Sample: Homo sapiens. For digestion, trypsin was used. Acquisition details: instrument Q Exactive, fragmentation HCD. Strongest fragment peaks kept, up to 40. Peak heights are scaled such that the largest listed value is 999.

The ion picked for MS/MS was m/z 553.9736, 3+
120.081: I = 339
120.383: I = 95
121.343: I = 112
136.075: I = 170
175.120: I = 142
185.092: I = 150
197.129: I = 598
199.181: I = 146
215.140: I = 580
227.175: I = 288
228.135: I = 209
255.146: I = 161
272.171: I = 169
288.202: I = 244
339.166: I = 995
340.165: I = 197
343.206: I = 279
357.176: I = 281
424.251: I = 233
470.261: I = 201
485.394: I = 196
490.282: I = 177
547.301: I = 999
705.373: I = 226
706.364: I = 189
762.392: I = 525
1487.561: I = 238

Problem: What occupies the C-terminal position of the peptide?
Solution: That is arginine (R).

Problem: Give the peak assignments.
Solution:
ion	m/z
y1 +R	175.120
y2 +P	272.171
y3 +A	343.206
y4 +F	490.282
y5 +G	547.301
y7 +GT	705.373
y8 +G	762.392
b3 +ELN	357.176
b4 +L	470.261
y2-NH3	255.146
b3-H2O	339.166
a2	215.140
int(LI-CO)	199.181
int(LI)	227.175
int(LN)	228.135
imm(F)	120.081

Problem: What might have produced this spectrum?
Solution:
  ELNLILTTGGTGFAPR, probability 99%

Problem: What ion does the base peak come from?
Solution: The peak at m/z 547.301 is assigned to y5, which represents the last 5 residues (GFAPR), charge 1+.

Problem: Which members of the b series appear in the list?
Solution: b3 and b4.

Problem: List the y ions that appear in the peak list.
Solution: y1, y2, y3, y4, y5, y7 and y8.